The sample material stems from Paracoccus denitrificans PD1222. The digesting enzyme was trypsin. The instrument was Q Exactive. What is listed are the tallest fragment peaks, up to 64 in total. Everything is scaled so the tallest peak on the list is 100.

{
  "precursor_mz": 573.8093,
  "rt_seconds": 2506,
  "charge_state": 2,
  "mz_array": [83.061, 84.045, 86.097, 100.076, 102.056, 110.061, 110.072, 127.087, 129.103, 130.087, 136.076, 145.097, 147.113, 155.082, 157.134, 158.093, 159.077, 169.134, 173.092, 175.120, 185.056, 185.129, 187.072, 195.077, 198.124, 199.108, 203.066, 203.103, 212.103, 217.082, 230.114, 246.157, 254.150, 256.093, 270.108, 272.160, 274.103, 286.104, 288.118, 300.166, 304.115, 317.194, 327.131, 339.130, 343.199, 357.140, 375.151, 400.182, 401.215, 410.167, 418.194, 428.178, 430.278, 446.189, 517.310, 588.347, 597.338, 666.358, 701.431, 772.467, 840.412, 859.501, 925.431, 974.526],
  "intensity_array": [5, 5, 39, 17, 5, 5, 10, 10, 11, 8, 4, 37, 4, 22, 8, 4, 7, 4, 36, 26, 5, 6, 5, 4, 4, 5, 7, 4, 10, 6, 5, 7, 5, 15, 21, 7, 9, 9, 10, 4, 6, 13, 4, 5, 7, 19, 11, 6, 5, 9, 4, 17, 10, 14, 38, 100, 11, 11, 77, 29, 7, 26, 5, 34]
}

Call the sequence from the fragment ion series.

The neutral mass is 1145.604 Da for the 2+ precursor at m/z 573.8093.

The y-ion series, read from the C-terminus, with a start of 19.018 (water plus a proton):
y1 175.120: +156.102 = R
y2 246.157: +71.037 = A
y3 317.194: +71.037 = A
y4 430.278: +113.084 = L/I
y5 517.310: +87.032 = S
y6 588.347: +71.037 = A
y7 701.431: +113.084 = L/I
y8 772.467: +71.036 = A
y9 859.501: +87.034 = S
y10 974.526: +115.025 = D
From the last y ion to the whole peptide (MH+): 172.09 = a gap (could be A + T, in either order)

The b series goes from the N-terminus, and its starting value is a proton (1.007):
b2 173.092: +172.085 = a gap (could be A + T, in either order)
b3 288.118: +115.026 = D
b4 375.151: +87.033 = S
b5 446.189: +71.038 = A

These singly charged ions give only part of the sequence: [172.085 Da]DSALASLAAR. L = Leu or Ile.

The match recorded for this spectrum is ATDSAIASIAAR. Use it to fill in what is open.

AT weighs 172.085, for the gap of 172.085.
Peptide mass: 1145.604 Da (calculated).

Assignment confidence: near certain
Matched peaks: 588.347 [y6], 701.431 [y7], 86.097 [immonium L/I], 517.310 [y5], 145.097 [a2], 173.092 [b2], 974.526 [y10], 772.467 [y8], 175.120 [y1], 859.501 [y9], 155.082 [b2-H2O], 270.108 [b3-H2O], 357.140 [b4-H2O], 428.178 [b5-H2O], 256.093 [int. DSA-H2O], 446.189 [b5], 317.194 [y3], 375.151 [b4], 430.278 [y4], 288.118 [b3], 274.103 [int. DSA], 286.104 [int. TDS-H2O], 157.134 [int. AI-CO], 343.199 [int. SAIA], 203.066 [int. DS], 159.077 [int. SA], 246.157 [y2], 272.160 [int. SAI], 217.082 [int. TD], 185.129 [int. AI], 304.115 [int. TDS], 185.056 [int. DS-H2O], 254.150 [int. SAI-H2O], 300.166 [y3-NH3], 418.194 [a5], 158.093 [y1-NH3]